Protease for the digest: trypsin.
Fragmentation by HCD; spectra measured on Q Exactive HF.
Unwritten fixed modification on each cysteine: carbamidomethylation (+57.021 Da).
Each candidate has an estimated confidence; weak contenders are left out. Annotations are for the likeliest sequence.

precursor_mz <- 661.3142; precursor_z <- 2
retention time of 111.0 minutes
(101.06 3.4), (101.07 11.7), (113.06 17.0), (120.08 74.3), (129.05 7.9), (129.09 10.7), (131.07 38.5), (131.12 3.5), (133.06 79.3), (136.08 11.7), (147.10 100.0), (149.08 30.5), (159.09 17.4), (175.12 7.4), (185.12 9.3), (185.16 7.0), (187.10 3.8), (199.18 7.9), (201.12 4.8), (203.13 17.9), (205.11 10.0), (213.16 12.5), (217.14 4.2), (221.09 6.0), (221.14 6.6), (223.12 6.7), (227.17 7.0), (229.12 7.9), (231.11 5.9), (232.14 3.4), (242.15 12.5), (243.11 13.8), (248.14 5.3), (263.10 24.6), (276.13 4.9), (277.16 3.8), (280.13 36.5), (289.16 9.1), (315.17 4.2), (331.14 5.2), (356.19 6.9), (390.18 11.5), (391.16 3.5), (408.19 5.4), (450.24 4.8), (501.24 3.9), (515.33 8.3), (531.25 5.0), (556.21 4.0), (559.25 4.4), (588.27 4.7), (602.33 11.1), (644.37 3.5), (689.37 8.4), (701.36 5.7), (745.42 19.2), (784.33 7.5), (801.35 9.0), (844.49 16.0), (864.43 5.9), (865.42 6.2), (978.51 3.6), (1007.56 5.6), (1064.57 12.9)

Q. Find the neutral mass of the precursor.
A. Subtract 1.00728 from the m/z and multiply the result by 2: 1320.614 Da.

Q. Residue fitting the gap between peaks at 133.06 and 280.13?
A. Gap 147.07: phenylalanine (F), residue mass 147.07.

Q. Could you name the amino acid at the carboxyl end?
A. N (asparagine).

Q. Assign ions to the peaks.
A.
133.06  y1
280.13  y2
408.19  y3
229.12  b2
559.25  b5
801.35  b7
263.10  y2-NH3
390.18  y3-H2O
391.16  y3-NH3
784.33  b7-NH3
201.12  a2
531.25  a5
331.14  int. SGW
356.19  int. NQI
101.07  immonium Q
120.08  immonium F
159.09  immonium W

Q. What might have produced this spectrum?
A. LDSGWNQIQFN (0.99)

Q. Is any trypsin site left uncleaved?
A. Zero.

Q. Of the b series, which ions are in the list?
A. b2, b5 and b7.